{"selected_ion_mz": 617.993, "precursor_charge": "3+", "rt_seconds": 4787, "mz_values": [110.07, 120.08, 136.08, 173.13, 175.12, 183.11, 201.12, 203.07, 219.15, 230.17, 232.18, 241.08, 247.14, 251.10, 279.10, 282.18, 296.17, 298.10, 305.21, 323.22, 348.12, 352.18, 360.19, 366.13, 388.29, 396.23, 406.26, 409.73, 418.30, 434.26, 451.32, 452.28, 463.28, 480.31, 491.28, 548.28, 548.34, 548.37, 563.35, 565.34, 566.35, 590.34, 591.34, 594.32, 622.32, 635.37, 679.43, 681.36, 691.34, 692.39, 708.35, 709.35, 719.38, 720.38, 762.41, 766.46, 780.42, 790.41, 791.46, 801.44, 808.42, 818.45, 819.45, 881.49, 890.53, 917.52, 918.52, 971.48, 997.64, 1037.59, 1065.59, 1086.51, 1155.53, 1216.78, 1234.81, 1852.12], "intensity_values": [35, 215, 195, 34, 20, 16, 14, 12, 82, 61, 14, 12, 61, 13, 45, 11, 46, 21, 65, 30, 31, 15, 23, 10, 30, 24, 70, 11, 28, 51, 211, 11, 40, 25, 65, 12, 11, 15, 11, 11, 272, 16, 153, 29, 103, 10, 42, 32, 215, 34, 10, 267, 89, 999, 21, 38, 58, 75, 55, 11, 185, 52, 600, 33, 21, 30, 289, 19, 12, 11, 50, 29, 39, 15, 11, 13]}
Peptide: (+304.21)-EGMSVYDSLDK(+304.21) - 99%
Theoretical neutral mass: 1850.9581 Da | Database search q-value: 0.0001 | Precursor neutral mass: 1850.957 Da | Order not fixed by the main ion series: none
Peak assignments:
| m/z | ion |
|---|---|
| 451.32 | y1 |
| 566.35 | y2 |
| 679.43 | y3 |
| 766.46 | y4 |
| 881.49 | y5 |
| 681.36 | y9++ |
| 434.26 | b1 |
| 491.28 | b2 |
| 622.32 | b3 |
| 709.35 | b4 |
| 808.42 | b5 |
| 971.48 | b6 |
| 1086.51 | b7 |
| 548.34 | y2-H2O |
| 691.34 | b4-H2O |
| 790.41 | b5-H2O |
| 1155.53 | b8-H2O |
| 406.26 | a1 |
| 463.28 | a2 |
| 594.32 | a3 |
| 780.42 | a5 |
| 348.12 | int(YDS-H2O) |
| 366.13 | int(YDS) |
| 136.08 | Y immonium |
| 305.21 | intact tag |

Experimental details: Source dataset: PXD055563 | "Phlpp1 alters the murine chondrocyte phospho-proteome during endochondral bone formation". Derived from Mus musculus. Enzyme: trypsin. Data were collected on Orbitrap Fusion Lumos.